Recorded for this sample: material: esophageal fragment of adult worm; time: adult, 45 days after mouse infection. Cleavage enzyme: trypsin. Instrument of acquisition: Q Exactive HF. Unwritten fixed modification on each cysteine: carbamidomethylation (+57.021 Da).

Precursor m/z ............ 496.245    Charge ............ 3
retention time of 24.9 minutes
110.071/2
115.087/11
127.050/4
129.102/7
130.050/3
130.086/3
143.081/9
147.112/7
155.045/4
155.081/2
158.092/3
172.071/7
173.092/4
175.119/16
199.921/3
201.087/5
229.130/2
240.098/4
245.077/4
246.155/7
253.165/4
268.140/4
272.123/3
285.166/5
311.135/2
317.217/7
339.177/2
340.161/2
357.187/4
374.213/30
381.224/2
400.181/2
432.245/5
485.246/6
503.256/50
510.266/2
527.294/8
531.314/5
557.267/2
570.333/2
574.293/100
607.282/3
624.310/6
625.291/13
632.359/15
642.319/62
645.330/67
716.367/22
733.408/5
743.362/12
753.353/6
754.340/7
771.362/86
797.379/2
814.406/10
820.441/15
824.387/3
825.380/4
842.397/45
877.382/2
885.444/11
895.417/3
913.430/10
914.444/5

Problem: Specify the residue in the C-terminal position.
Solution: R = arginine.

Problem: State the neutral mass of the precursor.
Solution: First m/z − 1.00728, then × 3: 1485.713 Da.

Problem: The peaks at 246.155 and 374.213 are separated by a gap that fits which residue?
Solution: The step is 128.058; glutamine (Q) has residue mass 128.059 and matches it.

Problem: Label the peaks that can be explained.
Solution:
175.12: y1
246.16: y2
374.21: y3
503.26: y4
574.29: y5
645.33: y6
716.37: y7
285.17: b2
527.29: b4
642.32: b5
771.36: b6
842.40: b7
913.43: b8
158.09: y1-NH3
229.13: y2-NH3
357.19: y3-NH3
485.25: y4-H2O
268.14: b2-NH3
381.22: b3-NH3
510.27: b4-NH3
624.31: b5-H2O
625.29: b5-NH3
753.35: b6-H2O
754.34: b6-NH3
824.39: b7-H2O
895.42: b8-H2O
743.36: a6
814.41: a7
885.44: a8
115.09: internal-AA-CO
143.08: internal-AA
173.09: internal-EA-CO
201.09: internal-EA
245.08: internal-ED
272.12: internal-EAA
400.18: internal-AAEQ

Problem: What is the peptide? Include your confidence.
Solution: QRIEDEAAAEQAR
Posterior probability: 0.99